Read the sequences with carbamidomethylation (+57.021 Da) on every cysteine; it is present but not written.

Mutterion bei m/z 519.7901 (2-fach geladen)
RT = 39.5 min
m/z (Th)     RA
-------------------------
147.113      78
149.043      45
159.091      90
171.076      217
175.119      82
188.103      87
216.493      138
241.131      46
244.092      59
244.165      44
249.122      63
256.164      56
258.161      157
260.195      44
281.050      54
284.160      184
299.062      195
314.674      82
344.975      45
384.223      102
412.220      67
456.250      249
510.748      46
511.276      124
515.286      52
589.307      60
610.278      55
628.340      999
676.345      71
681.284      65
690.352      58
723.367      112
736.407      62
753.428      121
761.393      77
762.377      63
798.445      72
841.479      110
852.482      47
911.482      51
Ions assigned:
147.113	y1 +K
260.195	y2 +L
753.428	y6
852.482	y7 +V
736.407	y6-17
258.161	a2
511.276	precursor-17(2+)
159.091	imm W
Likeliest peptide: WVQVHELK
How sure: very high
Other contenders: none
Molecular formula: C49H75N13O12
Theoretical neutral mass: 1037.5658 Da
Intensity explained: 16%
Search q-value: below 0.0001
Protein's organism: Bos taurus
Residues the ladder does not order: Q3-E6

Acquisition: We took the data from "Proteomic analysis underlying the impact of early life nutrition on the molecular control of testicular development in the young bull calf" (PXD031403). Organism: Bos taurus. Experimental condition: material: testes parenchyma. enzyme=trypsin. Acquired on Q Exactive with HCD.